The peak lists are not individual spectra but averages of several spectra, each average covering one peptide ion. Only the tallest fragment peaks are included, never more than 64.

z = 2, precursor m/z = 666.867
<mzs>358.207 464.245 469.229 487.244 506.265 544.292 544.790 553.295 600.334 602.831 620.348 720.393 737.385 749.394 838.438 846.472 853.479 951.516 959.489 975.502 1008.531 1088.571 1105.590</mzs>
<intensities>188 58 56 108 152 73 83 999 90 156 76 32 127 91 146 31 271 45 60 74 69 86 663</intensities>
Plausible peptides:
- GAVPGLTHIEPNK (secure)
Cleavages seen: 9 of 12
Assignments: 553.295 -> y10^2 | 1105.590 -> y10 | 358.207 -> y3 | 602.831 -> y11^2 | 506.265 -> PGLTH internal | 838.438 -> y7 | 737.385 -> y6 | 487.244 -> y4 | 600.334 -> y5 | 1088.571 -> y10-NH3 | 544.790 -> y10-NH3^2 | 975.502 -> b10 | 544.292 -> y10-H2O^2 | 1008.531 -> y9 | 469.229 -> y4-H2O | 951.516 -> y8 | 846.472 -> b9

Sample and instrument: The sample was obtained from Zea mays. MS/MS fragmentation: CID.